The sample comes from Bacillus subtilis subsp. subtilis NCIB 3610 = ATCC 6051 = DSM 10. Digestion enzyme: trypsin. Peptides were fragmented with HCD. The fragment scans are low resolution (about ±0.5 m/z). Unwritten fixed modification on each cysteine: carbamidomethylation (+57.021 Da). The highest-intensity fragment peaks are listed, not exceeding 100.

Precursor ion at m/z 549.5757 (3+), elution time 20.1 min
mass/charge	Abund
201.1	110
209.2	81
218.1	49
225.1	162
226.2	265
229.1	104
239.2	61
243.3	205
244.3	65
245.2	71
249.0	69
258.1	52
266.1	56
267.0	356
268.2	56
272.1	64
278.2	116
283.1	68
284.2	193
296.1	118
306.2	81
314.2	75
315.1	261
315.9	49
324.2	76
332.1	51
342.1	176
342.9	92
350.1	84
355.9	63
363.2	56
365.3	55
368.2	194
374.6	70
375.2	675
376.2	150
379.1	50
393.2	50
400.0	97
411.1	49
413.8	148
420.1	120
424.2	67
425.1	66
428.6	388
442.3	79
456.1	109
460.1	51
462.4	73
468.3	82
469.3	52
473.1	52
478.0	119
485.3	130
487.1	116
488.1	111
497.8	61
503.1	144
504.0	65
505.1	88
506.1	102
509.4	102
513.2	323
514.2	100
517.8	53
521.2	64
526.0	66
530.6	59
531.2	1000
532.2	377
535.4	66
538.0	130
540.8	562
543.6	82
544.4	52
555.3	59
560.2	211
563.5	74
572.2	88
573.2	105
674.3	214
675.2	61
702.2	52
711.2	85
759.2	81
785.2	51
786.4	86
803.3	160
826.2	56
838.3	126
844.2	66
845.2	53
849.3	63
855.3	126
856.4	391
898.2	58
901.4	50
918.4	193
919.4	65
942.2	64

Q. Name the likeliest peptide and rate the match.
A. HETYPTDENGQPMK - 0.99

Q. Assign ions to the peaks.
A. [(249.0, "b2-H2O"), (267.0, "b2"), (278.2, "y2"), (350.1, "b3-H2O"), (368.2, "b3"), (375.2, "y3"), (376.2, "y3 M+1"), (413.8, "b7-H2O^2"), (487.1, "b8^2"), (503.1, "y4 or a4"), (513.2, "b4-H2O"), (514.2, "b4-H2O M+1"), (531.2, "b4"), (532.2, "b4 M+1"), (543.6, "prec-H2O^3"), (560.2, "y5"), (573.2, "b10^2"), (674.3, "y6"), (675.2, "y6 M+1"), (803.3, "y7"), (844.2, "b7"), (918.4, "y8"), (919.4, "y8 M+1")]

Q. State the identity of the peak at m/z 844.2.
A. Ion: b7. m/z: 844.2. Corresponds to the first 7 residues (HETYPTD), charge 1+.

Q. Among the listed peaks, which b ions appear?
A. b2, b3, b4, b7, b8 and b10.

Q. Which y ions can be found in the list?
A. y2, y3, y5, y6, y7 and y8.

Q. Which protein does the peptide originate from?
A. Uncharacterized protein YwqG (ywqG, P96719), residues 48 to 61.